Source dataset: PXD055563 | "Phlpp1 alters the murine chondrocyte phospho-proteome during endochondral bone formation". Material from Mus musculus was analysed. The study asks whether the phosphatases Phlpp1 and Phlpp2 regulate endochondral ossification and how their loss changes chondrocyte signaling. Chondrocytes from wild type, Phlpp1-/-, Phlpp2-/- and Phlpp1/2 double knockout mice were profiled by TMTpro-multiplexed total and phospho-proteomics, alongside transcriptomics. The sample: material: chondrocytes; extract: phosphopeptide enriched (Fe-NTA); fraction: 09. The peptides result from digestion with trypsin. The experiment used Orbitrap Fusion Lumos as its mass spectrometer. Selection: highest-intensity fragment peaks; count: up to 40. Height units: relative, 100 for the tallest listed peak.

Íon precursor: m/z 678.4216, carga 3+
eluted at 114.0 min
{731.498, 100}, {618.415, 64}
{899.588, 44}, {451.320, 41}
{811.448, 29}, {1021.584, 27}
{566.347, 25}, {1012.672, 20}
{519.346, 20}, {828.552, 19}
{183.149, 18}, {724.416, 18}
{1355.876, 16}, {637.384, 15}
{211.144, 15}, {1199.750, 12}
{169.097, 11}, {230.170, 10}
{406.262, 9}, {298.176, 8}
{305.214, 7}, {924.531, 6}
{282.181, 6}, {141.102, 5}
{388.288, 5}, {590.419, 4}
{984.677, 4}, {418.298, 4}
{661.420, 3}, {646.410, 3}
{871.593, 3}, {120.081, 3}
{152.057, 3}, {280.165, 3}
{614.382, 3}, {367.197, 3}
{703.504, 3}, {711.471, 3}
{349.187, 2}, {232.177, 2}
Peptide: [TMTpro]-TLVLPALPLSSADK[TMTpro], probability 99%
Modifications: a TMTpro tag on the N-terminus and a TMTpro tag on K14; Elemental formula: C81[13C]14H163N17[15N]4O26; Precursor error: +0.0 ppm; Share of listed intensity explained: 88%; Bonds covered: 13 of 13; Protein: CD109 antigen (Cd109, Q8R422); Precursor neutral mass: 2032.243 Da
Labelled peaks: 141.102 internal-PA-28; 169.097 internal-PA; 183.149 internal-LP-28; 211.144 internal-LP; 280.165 internal-PLS-18; 282.181 internal-LPA; 298.176 internal-PLS; 305.214 tag ion; 406.262 b(1); 451.320 y(1); 519.346 b(2); 566.347 y(2); 590.419 a(3); 618.415 b(3); 637.384 y(3); 703.504 a(4); 724.416 y(4); 731.498 b(4); 811.448 y(5); 828.552 b(5); 871.593 a(6); 899.588 b(6); 924.531 y(6); 984.677 a(7); 1012.672 b(7); 1021.584 y(7)